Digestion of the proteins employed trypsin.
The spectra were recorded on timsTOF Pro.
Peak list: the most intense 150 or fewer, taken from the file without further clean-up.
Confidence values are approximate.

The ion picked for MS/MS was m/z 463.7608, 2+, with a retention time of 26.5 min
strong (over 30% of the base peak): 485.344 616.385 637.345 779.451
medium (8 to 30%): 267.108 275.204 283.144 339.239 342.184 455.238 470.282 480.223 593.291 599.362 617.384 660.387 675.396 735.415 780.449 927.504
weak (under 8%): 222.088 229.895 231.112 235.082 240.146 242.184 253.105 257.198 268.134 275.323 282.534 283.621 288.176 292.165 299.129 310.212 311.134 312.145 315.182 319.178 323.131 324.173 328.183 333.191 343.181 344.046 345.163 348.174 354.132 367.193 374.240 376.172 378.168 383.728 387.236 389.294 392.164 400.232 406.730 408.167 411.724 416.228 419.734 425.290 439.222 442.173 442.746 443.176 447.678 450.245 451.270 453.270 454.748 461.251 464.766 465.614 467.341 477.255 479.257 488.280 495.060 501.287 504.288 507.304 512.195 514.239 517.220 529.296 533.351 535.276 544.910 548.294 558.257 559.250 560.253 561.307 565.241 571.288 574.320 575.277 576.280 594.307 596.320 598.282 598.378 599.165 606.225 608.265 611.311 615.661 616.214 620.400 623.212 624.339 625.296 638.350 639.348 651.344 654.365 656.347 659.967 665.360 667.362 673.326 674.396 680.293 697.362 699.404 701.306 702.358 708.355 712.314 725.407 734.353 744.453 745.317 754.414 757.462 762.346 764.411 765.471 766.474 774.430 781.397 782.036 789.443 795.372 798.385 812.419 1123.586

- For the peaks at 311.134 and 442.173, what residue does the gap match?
  A difference of 131.039 is observed; it matches methionine (M), residue mass 131.040.

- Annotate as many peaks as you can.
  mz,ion
242.184,LK internal
275.204,y2
283.144,a2
311.134,b2
339.239,PLK internal
342.184,MPL internal
392.164,YMP internal
442.173,b3
454.748,precursor-H2O++
455.238,precursor-NH3++
485.344,y4
599.362,y5-NH3
616.385,y5
617.384,y5 M+1
779.451,y6
780.449,y6 M+1

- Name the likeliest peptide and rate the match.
  - FYMPLKK | 0.95

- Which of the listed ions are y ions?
  y2, y4, y5 and y6.

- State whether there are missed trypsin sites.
  1; cleavage was missed after K6.